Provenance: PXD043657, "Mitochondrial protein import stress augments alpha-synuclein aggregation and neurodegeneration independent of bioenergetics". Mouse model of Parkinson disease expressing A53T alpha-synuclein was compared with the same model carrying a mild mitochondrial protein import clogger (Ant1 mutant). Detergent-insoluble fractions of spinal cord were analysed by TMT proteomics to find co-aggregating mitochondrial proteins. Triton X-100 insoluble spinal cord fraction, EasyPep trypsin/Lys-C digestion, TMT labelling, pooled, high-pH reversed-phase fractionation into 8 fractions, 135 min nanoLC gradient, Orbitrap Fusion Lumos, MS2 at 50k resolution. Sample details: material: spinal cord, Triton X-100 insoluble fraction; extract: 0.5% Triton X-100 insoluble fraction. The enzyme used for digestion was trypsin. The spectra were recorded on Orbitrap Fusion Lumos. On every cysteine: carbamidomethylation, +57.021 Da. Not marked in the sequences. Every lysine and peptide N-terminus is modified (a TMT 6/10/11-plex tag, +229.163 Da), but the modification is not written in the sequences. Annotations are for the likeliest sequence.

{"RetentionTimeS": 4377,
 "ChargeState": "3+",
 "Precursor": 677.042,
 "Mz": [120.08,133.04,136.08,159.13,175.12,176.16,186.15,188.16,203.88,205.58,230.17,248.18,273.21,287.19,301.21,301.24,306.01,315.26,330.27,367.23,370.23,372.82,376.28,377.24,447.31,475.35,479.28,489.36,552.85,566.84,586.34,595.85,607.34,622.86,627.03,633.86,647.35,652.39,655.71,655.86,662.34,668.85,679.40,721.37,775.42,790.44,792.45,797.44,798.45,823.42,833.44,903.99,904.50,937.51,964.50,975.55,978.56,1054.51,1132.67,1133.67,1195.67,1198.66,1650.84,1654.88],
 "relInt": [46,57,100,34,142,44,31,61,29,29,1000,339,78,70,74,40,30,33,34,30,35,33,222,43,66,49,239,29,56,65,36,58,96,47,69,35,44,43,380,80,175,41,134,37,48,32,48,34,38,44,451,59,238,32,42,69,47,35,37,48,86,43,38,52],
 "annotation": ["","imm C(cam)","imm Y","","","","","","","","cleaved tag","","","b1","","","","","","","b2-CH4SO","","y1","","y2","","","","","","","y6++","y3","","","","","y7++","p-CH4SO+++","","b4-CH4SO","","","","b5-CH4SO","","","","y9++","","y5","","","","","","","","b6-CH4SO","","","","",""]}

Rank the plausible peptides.
#1 GM(+15.99)YELKPECAK	99%

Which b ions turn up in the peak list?
b1.

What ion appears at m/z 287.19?
m/z 287.19, ion b1, the first residue (G), charge 1+.

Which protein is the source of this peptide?
E3 ubiquitin-protein ligase UBR2 (Ubr2, Q6WKZ8), residues 829 to 839.

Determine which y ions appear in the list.
y1, y2, y3, y5, y6, y7 and y9.